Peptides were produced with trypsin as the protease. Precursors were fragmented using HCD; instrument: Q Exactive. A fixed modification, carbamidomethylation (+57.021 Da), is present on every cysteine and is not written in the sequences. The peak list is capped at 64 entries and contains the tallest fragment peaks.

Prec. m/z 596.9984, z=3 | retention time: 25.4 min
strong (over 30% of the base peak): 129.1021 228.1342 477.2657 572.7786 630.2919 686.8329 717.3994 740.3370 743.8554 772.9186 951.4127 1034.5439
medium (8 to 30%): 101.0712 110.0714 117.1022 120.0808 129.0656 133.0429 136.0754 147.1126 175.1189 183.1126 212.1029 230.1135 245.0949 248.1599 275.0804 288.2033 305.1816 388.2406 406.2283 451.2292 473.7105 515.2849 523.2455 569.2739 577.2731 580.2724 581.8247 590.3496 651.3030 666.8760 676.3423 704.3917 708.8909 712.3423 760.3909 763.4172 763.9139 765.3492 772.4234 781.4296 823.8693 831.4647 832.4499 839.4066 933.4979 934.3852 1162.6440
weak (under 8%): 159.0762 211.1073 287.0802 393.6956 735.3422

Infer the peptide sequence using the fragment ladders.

A precursor at m/z 596.9984 with charge 3+ means a neutral mass of 1787.973 Da.

Beginning at water plus a proton (19.018), read the y ions from the C-terminus:
y1 147.1126: +128.0948 = K
y2 248.1599: +101.0473 = T
y3 305.1816: +57.0217 = G
y4 406.2283: +101.0467 = T
y5 477.2657: +71.0374 = A
y6 590.3496: +113.0839 = L/I
y7 704.3917: +114.0421 = N
y8 832.4499: +128.0582 = Q
y9 933.4979: +101.0480 = T
y10 1034.5439: +101.0460 = T
y11 1162.6440: +128.1001 = K
The whole peptide (MH+) lies 626.34 above the last y ion, matching a gap of unknown composition

b series read N-terminus first; origin at a proton (1.007):
b(n) 129.0656: +128.0583 = tentatively Q, or A + G, order unknown
b(n) 228.1342: +99.0686 = V

Joining the ladders at b 228.1342 and y 1162.6440: 399.21 = a gap of unknown composition

Putting the steps together: [128.0583]V[399.21]KTTQNLATGTK. This is not a full sequence. I and L are not distinguished.

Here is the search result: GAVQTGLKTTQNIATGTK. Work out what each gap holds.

Gap 128.0583 -> GA (128.059)
Gap 399.21 -> QTGL (399.212)
The whole peptide comes to 1787.974 Da, against 1787.973 measured.

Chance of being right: 99%
Ion assignments: y1-H2O = 129.1021, y14^2+ = 717.3994, y15-NH3^2+ = 772.9186, b3 = 228.1342, y10 = 1034.5439, y5 = 477.2657, a2 = 101.0712, y15-H2O^2+ = 772.4234, y7 = 704.3917, y15^2+ = 781.4296, y9 = 933.4979, y4 = 406.2283, y13^2+ = 666.8760, y1 = 147.1126, y11^2+ = 581.8247, y3 = 305.1816, y6 = 590.3496, y8 = 832.4499, y11 = 1162.6440, b2 = 129.0656, int. ATG = 230.1135, int. ATG-H2O = 212.1029, y14-NH3^2+ = 708.8909, y2 = 248.1599
Likely also present: RM[Oxidation]VSSYVGENAEFER [z=3] - y1 = 175.1189, y3 = 451.2292, b5 = 577.2731, y4 = 580.2724, b6 = 740.3370, y6 = 765.3492, b7 = 839.4066, y8 = 951.4127